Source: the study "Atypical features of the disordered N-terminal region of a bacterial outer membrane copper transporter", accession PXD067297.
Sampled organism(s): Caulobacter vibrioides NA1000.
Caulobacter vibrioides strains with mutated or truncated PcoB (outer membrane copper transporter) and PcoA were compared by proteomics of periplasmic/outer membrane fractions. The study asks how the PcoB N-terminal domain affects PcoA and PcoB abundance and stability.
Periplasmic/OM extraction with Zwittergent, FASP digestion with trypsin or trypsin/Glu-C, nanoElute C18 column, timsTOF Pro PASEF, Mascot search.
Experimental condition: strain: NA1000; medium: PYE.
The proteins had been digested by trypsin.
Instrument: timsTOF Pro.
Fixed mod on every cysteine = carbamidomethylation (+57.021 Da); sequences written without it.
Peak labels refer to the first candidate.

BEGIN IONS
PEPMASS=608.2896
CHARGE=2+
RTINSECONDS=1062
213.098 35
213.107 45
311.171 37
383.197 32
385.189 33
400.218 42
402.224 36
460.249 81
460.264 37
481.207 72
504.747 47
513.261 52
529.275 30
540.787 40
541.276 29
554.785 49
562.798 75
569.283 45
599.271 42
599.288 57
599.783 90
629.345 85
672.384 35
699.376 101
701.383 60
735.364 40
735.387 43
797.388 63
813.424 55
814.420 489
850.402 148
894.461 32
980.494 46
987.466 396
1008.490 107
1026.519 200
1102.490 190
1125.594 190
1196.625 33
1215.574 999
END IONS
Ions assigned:
460.249 y4
735.387 y6 +FQ
850.402 y7 +D
987.466 y8 +H
1102.490 y9 +D
481.207 b4
599.288 precursor-18^2+
599.783 precursor-17^2+
1215.574 precursor
Candidate peptides:
  IDHDFQGVER	0.99
Calculated monoisotopic mass: 1214.5680 Da
Matched intensity: 48%
Backbone bonds with an ion: 5 of 9
Species: Caulobacter vibrioides
Neutral mass: 1214.565 Da
Order taken from the database: F5-Q6, G7-R10